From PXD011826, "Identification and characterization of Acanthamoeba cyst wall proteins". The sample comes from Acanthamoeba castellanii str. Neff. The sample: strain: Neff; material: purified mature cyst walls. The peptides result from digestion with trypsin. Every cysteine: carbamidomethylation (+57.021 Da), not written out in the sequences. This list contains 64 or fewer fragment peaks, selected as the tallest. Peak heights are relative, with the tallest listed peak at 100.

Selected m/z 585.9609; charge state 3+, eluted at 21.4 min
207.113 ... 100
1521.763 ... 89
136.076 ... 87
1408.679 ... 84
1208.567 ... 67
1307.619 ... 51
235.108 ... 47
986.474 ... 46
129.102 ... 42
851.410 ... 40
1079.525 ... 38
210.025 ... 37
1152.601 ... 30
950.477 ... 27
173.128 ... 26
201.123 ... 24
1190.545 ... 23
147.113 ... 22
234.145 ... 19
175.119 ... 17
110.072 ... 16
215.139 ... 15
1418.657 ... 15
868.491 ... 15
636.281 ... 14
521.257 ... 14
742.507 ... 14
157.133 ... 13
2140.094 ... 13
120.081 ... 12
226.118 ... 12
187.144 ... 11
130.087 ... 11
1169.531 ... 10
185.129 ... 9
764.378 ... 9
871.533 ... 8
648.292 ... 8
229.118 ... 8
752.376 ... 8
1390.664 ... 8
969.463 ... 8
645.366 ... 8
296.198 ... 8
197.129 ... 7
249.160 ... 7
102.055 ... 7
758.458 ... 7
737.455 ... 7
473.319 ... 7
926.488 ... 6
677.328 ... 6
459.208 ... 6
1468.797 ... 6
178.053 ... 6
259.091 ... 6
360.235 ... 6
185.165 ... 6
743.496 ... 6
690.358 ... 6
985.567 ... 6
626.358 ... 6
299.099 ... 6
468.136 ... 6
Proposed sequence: AYLTVEEVSKDGTESK [99%]
Mods: none; Elemental formula: C75H122N18O30; Precursor error: +2.0 ppm; Intensity explained: 66%; Bond coverage: 11 of 15; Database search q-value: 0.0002; Source protein: 26S proteasome nonATPase regulatory subunit 7, putative (ACA1_136150, L8GEU6); Protein's organism: Acanthamoeba castellanii; Stretches of unproven order: A1-Y2, T4-V5, G12-E14
Ion assignments: immonium E = 102.055; y1-H2O = 129.102; y1-NH3 = 130.087; immonium Y = 136.076; y1 = 147.113; internal TV-CO = 173.128; internal LT-CO = 187.144; internal LT-H2O = 197.129; internal TV = 201.123; a2 = 207.113; internal LT = 215.139; internal VE = 229.118; y2 = 234.145; b2 = 235.108; internal EE = 259.091; internal TVEE = 459.208; y5 = 521.257; y6 = 636.281; y14-H2O²⁺ = 752.376; y7 = 764.378; y8 = 851.410; y9 = 950.477; y10 = 1079.525; y11-H2O = 1190.545; y11 = 1208.567; y13-H2O = 1390.664; y13 = 1408.679; y14 = 1521.763